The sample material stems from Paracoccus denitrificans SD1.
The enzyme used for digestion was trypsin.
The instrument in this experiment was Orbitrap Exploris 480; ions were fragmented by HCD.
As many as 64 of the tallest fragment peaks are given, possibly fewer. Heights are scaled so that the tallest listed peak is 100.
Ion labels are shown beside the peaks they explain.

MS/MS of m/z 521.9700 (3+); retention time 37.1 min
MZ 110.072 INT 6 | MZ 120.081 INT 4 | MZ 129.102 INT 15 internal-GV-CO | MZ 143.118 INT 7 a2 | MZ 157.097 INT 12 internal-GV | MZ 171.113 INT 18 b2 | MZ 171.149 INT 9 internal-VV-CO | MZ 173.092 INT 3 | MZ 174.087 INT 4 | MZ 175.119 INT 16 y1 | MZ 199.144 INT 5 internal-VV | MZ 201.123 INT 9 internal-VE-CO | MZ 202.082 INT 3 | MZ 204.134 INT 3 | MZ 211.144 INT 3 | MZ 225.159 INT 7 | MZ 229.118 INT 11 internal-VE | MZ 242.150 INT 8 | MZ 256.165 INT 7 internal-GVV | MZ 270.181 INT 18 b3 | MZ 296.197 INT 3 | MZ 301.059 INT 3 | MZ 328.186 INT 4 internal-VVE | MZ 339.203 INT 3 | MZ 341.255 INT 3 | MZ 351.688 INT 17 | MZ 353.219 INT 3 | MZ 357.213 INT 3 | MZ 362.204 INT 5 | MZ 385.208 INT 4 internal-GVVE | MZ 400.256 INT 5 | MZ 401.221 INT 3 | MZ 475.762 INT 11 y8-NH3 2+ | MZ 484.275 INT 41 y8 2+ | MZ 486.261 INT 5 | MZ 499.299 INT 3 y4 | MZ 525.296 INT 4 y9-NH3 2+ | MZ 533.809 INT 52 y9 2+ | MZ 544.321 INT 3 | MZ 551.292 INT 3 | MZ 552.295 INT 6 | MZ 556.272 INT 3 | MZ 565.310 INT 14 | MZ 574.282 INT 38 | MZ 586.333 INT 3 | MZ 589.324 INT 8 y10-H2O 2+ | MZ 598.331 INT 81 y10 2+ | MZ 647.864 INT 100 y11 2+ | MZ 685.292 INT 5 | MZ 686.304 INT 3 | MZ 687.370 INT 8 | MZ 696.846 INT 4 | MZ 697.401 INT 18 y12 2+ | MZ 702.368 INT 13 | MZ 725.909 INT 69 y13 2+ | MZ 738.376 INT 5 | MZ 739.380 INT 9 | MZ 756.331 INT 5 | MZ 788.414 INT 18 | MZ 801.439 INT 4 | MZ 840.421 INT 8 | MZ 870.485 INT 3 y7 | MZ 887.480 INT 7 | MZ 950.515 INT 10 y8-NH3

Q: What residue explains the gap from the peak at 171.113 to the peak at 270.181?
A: They sit 99.068 apart, and that matches valine (V) (residue mass 99.068).

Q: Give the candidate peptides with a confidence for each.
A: {"LGVVEVPTNRPVQR": "99%"}

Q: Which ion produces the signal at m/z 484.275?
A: m/z 484.275 corresponds to y8 2+, i.e. the last 8 residues (PTNRPVQR), charge 2+.